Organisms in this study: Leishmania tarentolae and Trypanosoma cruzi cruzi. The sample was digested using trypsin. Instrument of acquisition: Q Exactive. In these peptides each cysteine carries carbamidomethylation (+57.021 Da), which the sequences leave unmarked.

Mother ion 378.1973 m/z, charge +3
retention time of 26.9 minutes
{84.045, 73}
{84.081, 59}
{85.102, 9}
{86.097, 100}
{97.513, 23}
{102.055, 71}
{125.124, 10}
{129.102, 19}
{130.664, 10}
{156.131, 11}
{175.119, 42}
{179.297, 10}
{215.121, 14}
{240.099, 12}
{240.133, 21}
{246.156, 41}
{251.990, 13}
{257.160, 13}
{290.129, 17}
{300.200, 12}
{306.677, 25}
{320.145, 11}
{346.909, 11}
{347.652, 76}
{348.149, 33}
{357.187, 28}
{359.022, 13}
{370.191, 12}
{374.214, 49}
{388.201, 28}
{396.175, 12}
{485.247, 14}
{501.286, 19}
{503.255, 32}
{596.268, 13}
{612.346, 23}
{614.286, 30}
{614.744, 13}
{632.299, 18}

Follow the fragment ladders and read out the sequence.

The precursor is at m/z 378.1973, its charge is 3+, and its neutral mass is 1131.570 Da.

y ions read from the C-terminal end; the starting point is water plus a proton (19.018):
y1 175.119: +156.101 = R
y2 246.156: +71.037 = A
y3 374.214: +128.058 = Q
y4 503.255: +129.041 = E
y5 632.299: +129.044 = E
Last y ion to MH+: 500.28 = a gap (residues unknown)

b-ion series, N-terminus onward, starting at 1.007 (a proton):
b2 257.160: +256.153 = a gap, perhaps K + Q
b3 388.201: +131.041 = M
b4 501.286: +113.085 = L/I

That gives {256.153}MLEEQAR; these steps do not settle the rest. Mass does not tell L from I, so L stands for either.

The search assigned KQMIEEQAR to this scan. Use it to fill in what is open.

Gap 256.153 -> KQ (256.154)
Total: 1131.571 Da calculated, 1131.570 Da from the precursor.

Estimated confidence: very strong, 99%
Peak assignments: y1+ +R = 175.119 | y2+ +A = 246.156 | y3+ +Q = 374.214 | y4+ +E = 503.255 | y5+ +E = 632.299 | b2+ +KQ = 257.160 | b3+ +M = 388.201 | b4+ +I = 501.286 | y3-NH3+ = 357.187 | y4-H2O+ = 485.247 | y5-H2O+ = 614.286 | b2-NH3+ = 240.133 | b3-H2O+ = 370.191 | E-H2O immonium = 84.045 | K-NH3 immonium = 84.081 | L/I immonium = 86.097 | E immonium = 102.055